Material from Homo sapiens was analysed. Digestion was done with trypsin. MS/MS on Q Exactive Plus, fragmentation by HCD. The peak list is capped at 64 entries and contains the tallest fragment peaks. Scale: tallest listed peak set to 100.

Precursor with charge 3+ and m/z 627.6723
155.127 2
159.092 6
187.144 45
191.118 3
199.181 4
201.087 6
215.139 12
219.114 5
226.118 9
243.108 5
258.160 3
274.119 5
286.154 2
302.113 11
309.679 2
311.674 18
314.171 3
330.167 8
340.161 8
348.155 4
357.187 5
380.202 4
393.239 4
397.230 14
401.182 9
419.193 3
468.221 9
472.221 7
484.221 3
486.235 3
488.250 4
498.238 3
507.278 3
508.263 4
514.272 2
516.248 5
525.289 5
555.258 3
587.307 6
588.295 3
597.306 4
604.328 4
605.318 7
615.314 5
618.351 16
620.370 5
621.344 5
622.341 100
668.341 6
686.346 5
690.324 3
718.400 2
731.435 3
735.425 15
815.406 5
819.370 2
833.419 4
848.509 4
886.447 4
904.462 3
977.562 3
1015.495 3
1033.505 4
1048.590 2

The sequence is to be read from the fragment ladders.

The 3+ precursor ion, m/z 627.6723, has neutral mass 1879.995 Da.

y series read C-terminus first; origin at water plus a proton (19.018):
y1 155.127: +136.109 = K(+8.01)
y3 397.230: +242.103 = a gap that fits N + Q (order open)
y4 525.289: +128.059 = Q
y5 622.341: +97.052 = P
y6 735.425: +113.084 = L/I
y7 848.509: +113.084 = L/I
y9 1048.590: +200.081 = a gap that fits A + E, or C + P (order open)
From the end of the y ladder to the whole peptide (MH+): 832.41 = residues not identified by this step

From a start of one proton (1.007), the b ions read from the N-terminal end:
b2 215.139: +214.132 = a gap that fits L/I + T (order open)
b3 330.167: +115.028 = D
b4 516.248: +186.081 = W
b5 615.314: +99.066 = V
b6 686.346: +71.032 = A
b7 833.419: +147.073 = F
b8 904.462: +71.043 = A
b9 1033.505: +129.043 = E

The steps fix [214.132 Da]DWVAFAELLPQ[242.103 Da]K[+8.0142], where a mass stands for residues that they leave open. I and L are not distinguished.

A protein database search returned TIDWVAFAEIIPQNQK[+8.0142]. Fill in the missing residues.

214.132 = TI (calculated 214.132)
242.103 = NQ (calculated 242.102)
The whole peptide comes to 1879.992 Da, against 1879.995 measured.

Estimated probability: 99%
Interpreted peaks: y1 155.127 | W immonium 159.092 | a2 187.144 | internal AF-CO 191.118 | internal AE 201.087 | b2 215.139 | internal AF 219.114 | internal PQ 226.118 | internal QN 243.108 | internal WV-CO 258.160 | internal DW-CO 274.119 | internal WV 286.154 | internal DW 302.113 | y5^2 311.674 | internal AEI 314.171 | b3 330.167 | internal PQN 340.161 | internal FAE 348.155 | y3-NH3 380.202 | y3 397.230 | internal DWV 401.182 | internal AFAE 419.193 | internal PQNQ 468.221 | internal DWVA 472.221 | a4 488.250 | b4-H2O 498.238 | y4-H2O 507.278 | y4-NH3 508.263 | b4 516.248 | y4 525.289 | b5-H2O 597.306 | y5-NH3 605.318 | b5 615.314 | y5 622.341 | b6-H2O 668.341 | b6 686.346 | y6-NH3 718.400 | y6 735.425 | b7-H2O 815.406 | b7 833.419 | y7 848.509 | b8-H2O 886.447 | b8 904.462 | b9-H2O 1015.495 | b9 1033.505 | y9 1048.590